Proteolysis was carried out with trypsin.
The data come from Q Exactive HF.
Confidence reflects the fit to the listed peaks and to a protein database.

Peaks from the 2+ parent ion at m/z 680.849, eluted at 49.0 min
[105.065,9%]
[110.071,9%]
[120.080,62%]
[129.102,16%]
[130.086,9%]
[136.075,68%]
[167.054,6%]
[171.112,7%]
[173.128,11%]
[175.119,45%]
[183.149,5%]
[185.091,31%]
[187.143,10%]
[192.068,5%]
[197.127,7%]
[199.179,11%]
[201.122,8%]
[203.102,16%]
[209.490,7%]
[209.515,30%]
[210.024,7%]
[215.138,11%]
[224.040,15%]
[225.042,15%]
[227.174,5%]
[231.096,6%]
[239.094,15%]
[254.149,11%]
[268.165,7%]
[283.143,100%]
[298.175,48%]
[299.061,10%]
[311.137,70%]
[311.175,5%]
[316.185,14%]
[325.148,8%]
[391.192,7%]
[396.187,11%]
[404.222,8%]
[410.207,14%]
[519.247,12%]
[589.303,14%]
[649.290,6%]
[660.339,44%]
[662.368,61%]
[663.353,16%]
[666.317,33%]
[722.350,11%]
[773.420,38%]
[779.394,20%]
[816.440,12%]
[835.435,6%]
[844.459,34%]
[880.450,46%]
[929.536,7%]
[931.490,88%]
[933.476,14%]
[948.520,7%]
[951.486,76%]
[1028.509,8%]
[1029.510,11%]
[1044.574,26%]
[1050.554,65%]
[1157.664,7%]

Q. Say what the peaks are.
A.
y1 +R: 175.119
y3 +SE: 391.192
y4 +Q: 519.247
y5 +F: 666.317
y6 +L: 779.394
y7 +T: 880.450
y8 +A: 951.486
y9 +V: 1050.554
b2 +FY: 311.137
b3 +V: 410.207
y5-NH3: 649.290
y5-NH3^2: 325.148
y8-H2O: 933.476
a2: 283.143
VA internal: 171.112
TL-CO internal: 187.143
TL-H2O internal: 197.127
TL internal: 215.138
imm. F: 120.080
imm. Y: 136.075

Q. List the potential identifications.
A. FYVATLFQSER
Conf.: 0.99
Apparently also in the isolation window: TTLLSAIANATQR (2+), giving b2 203.102, b3 316.185, y3 404.222, y5 589.303, y6 660.339, y7 773.420, y8 844.459, y9 931.490, y10 1044.574, y11 1157.664